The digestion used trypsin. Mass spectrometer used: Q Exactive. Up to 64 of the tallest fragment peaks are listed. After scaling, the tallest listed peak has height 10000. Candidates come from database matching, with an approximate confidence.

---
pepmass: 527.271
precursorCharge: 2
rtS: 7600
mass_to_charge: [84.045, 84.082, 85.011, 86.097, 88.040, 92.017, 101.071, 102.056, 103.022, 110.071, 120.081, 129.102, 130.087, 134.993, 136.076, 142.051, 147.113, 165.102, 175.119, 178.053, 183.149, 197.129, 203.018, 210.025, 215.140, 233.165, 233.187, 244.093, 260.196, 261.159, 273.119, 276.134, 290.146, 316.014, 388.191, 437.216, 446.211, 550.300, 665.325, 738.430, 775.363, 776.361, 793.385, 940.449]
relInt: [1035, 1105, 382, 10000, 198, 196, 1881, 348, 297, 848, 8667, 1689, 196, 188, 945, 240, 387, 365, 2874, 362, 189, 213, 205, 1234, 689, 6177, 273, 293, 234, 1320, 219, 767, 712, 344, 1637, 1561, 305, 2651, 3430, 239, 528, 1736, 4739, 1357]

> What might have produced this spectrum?
LFQDLFDR (0.99)

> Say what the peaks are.
ion	m/z
Imm-Q-NH3	84.045
Imm-L/I	86.097
Imm-D	88.040
Imm-Q	101.071
Imm-F	120.081
y1+	175.119
a2+	233.165
int(QD)	244.093
b2+	261.159
y2-NH3+	273.119
int(FQ)	276.134
y2+	290.146
y6-H2O++	388.191
y3+	437.216
y4+	550.300
y5+	665.325
y6-NH3+	776.361
y6+	793.385
y7+	940.449

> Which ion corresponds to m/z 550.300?
The ion y4+ gives the peak at m/z 550.300; it corresponds to the last 4 residues (LFDR), charge 1+.